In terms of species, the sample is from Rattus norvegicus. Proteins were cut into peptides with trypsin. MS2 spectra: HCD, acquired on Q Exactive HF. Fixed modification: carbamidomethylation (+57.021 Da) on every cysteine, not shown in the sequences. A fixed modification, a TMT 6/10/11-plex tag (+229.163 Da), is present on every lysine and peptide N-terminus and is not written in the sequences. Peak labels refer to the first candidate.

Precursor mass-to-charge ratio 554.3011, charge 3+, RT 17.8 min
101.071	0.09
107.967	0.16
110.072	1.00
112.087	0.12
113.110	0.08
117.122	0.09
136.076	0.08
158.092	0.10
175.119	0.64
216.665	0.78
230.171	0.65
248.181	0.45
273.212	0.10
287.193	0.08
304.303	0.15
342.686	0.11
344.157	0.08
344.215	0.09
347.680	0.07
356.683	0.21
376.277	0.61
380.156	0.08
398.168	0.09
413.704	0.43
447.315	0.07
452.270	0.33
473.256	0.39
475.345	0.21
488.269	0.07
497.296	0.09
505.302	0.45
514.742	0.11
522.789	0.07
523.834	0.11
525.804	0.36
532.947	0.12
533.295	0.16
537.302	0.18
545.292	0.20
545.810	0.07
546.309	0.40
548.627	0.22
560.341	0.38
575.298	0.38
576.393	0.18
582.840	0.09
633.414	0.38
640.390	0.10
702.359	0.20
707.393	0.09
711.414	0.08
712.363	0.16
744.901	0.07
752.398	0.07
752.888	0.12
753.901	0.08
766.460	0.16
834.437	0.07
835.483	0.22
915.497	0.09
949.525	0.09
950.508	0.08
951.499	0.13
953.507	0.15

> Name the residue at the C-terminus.
Lysine, written K.

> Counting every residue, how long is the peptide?
12 amino acid residues.

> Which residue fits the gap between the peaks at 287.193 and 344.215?
The distance between the peaks is 57.022, which fits the residue mass of glycine (G), 57.021.

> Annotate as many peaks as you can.
110.072: Imm-H
230.171: cleaved tag
287.193: b1
344.215: b2
347.680: b6-18(2+)
356.683: b6(2+)
376.277: y1
413.704: b7(2+)
475.345: y2
488.269: b4
514.742: b8(2+)
548.627: parent-17(3+)
575.298: b5
576.393: y3
633.414: y4
712.363: b6
835.483: y5
949.525: y6

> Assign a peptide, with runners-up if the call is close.
GGSGSHNW(+15.99)GTVK (confidence 0.90)

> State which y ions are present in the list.
y1, y2, y3, y4, y5 and y6.

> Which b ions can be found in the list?
b1, b2, b4, b5, b6, b7 and b8.